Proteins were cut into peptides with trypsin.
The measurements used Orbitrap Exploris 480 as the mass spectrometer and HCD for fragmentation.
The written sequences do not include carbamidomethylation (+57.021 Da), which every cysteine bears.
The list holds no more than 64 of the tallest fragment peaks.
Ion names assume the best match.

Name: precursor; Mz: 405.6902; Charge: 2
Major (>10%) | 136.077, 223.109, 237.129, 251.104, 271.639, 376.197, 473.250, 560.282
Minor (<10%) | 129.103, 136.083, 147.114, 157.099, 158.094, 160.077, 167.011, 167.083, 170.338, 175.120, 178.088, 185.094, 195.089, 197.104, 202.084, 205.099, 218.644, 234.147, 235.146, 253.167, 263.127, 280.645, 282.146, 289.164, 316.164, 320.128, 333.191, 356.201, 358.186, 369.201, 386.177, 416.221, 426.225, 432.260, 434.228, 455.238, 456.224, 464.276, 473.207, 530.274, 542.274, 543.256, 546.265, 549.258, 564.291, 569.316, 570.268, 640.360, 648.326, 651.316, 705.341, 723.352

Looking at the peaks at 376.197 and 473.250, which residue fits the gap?
The peaks are 97.053 apart, matching proline (P) with residue mass 97.053.

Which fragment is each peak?
y1 = 175.120 | y2 = 289.164 | y3 = 376.197 | y4 = 473.250 | y4^2+ = 237.129 | y5 = 560.282 | y5^2+ = 280.645 | y6 = 723.352 | b2 = 251.104 | y1-NH3 = 158.094 | y3-H2O = 358.186 | y4-H2O = 455.238 | y4-NH3 = 456.224 | y5-H2O = 542.274 | y5-NH3 = 543.256 | y5-H2O^2+ = 271.639 | y6-H2O = 705.341 | b3-H2O = 320.128 | a2 = 223.109 | int(SP-CO) = 157.099 | int(SP-H2O) = 167.083 | int(SP) = 185.094 | int(SN) = 202.084 | imm Y = 136.077

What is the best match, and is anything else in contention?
{"SYSPSNR": 0.99}

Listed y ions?
y1, y2, y3, y4, y5 and y6.

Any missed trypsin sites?
Zero.